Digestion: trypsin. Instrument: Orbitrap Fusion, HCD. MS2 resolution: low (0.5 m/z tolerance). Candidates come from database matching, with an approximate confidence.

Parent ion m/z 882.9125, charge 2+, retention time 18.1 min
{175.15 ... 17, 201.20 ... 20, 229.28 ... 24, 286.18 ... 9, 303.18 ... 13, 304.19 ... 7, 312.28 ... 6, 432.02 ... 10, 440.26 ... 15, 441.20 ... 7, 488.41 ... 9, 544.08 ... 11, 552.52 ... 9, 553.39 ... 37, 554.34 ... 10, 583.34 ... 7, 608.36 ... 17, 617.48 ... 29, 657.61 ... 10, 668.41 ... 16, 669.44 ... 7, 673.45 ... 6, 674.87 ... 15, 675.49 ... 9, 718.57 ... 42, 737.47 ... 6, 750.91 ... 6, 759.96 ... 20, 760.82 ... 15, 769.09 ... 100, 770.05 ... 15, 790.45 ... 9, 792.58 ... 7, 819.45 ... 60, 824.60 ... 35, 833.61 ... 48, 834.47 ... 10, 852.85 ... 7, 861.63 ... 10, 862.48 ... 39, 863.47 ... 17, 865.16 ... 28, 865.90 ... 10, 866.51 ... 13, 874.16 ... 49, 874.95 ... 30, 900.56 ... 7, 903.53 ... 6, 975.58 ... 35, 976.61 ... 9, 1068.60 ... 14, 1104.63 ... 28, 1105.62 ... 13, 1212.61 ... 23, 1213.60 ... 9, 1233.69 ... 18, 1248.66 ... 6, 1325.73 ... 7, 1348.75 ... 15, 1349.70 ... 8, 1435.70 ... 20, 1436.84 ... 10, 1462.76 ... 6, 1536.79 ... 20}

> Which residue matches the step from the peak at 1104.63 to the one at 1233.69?
Observed 129.06, residue mass 129.04, matched to glutamate (E).

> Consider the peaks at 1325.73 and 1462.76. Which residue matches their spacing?
Difference 137.03, in line with histidine (H) (residue mass 137.06).

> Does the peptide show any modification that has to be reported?
Yes. The peptide carries the following: carbamidomethylation on H9.

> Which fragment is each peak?
769.09 y12²⁺, 874.16 parent-H2O²⁺, 833.61 y13²⁺, 718.57 y11²⁺, 862.48 y6, 553.39 y4, 975.58 y7, 824.60 y13-H2O²⁺, 617.48 y9²⁺, 1104.63 y8, 229.28 b2, 1212.61 b10, 1435.70 y11, 201.20 a2, 1536.79 y12, 759.96 y12-H2O²⁺, 1233.69 y9, 863.47 y6 13C, 175.15 y1, 608.36 y9-H2O²⁺, 668.41 y5, 440.26 y3, 1348.75 y10, 674.87 y10²⁺, 303.18 y2, 1105.62 y8 13C, 544.08 y8-H2O²⁺, 554.34 y4 13C, 1436.84 y11 13C, 1213.60 b10 13C, 286.18 y2-NH3, 976.61 y7 13C, 790.45 b7, 488.41 y7²⁺, 1349.70 y10 13C, 1325.73 b11, 669.44 y5 13C, 312.28 b3-H2O, 903.53 b8, 1462.76 b12

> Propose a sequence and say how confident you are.
VETSDEEIH(+57.02)DLHQR
Estimated probability: 0.90

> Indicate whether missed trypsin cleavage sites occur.
Missed cleavages: none.